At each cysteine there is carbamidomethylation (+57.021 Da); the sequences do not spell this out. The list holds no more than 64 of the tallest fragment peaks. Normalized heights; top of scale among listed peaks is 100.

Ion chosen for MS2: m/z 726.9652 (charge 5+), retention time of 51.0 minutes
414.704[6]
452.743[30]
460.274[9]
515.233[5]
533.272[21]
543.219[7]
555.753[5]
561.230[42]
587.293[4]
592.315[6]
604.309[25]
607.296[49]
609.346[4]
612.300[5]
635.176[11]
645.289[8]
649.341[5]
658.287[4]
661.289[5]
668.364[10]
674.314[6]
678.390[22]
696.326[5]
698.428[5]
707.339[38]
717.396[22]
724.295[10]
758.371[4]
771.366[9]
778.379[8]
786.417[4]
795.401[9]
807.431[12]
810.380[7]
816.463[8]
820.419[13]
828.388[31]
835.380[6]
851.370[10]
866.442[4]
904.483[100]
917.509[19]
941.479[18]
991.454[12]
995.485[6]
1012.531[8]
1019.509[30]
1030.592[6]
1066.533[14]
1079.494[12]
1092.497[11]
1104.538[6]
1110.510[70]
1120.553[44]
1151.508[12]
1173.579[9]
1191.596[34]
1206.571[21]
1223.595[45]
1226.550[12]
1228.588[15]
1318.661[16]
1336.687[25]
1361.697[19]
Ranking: {"VAGNGPLGEAEDLLYPGGSFDPLGLATDPEAFAELK": "90%"}
Mass error: +3.3 ppm
Explained intensity: 58%
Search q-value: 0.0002
Precursor neutral mass: 3629.790 Da
Order not shown by the fragments: V1-L7, G8-E9, P16-D21, P22-L23, G24-L25, A31-F32, A33-K36
Ions assigned: y8 904.483, b12 1110.510, b13 1223.595, y10 1120.553, internal PGGSFD 561.230, y11 1191.596, y8^2+ 452.743, y9 1019.509, b14 1336.687, y6 678.390, b13-NH3 1206.571, y13 1361.697, y25^2+ 1318.661, y21^2+ 1066.533, y7 807.431, b12-H2O 1092.497, y4 460.274, b9 795.401, y11-H2O 1173.579, b9-NH3 778.379, internal PEAFAE 645.289, b11 995.485, b7-NH3 592.315, b8-NH3 649.341, b10 866.442, y15^2+ 786.417, y11-H2O^2+ 587.293, b7 609.346

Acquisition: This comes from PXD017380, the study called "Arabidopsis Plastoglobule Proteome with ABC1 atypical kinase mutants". Sample from Arabidopsis thaliana. The study asks how loss of ABC1 atypical kinases changes the protein composition of chloroplast plastoglobules and thylakoids in Arabidopsis. Wild type and null mutants abc1k1, abc1k3 and abc1k6 were grown on soil, and plastoglobule and thylakoid proteins were separated on two gels (biological replicates). Each lane was cut into gel slices and analysed by label-free LC-MS/MS. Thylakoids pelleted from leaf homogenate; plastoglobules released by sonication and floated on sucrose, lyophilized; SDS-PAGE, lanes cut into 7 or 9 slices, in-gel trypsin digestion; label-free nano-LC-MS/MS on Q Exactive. Sample conditions: strain: Col-0; time: 2.5 weeks growth; medium: soil, 16 hour photoperiod. Enzyme: trypsin. The spectra were recorded on Q Exactive.